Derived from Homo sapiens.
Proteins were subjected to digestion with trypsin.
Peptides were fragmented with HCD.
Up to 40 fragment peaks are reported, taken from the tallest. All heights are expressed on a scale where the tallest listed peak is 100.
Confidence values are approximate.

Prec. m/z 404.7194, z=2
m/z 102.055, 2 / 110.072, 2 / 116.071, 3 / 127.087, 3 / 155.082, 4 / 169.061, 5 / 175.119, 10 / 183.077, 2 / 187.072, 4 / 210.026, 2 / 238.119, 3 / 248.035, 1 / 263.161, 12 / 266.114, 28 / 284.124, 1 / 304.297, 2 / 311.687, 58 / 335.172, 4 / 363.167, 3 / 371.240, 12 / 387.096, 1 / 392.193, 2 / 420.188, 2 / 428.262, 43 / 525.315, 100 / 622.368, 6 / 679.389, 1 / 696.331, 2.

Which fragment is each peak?
175.119: y1; 371.240: y3; 428.262: y4; 525.315: y5; 263.161: y5++; 622.368: y6; 311.687: y6++; 679.389: y7; 187.072: b2; 284.124: b3; 169.061: b2-H2O; 266.114: b3-H2O; 363.167: b4-H2O; 420.188: b5-H2O; 102.055: a1; 127.087: int GP-CO; 155.082: int GP

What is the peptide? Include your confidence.
EGPPGPVR 99%

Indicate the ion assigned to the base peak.
m/z: 525.315 | Ion: y5 | Description: the last 5 residues (PGPVR), charge 1+

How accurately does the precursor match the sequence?
Error in ppm: +0.4 (calculated m/z 404.7192).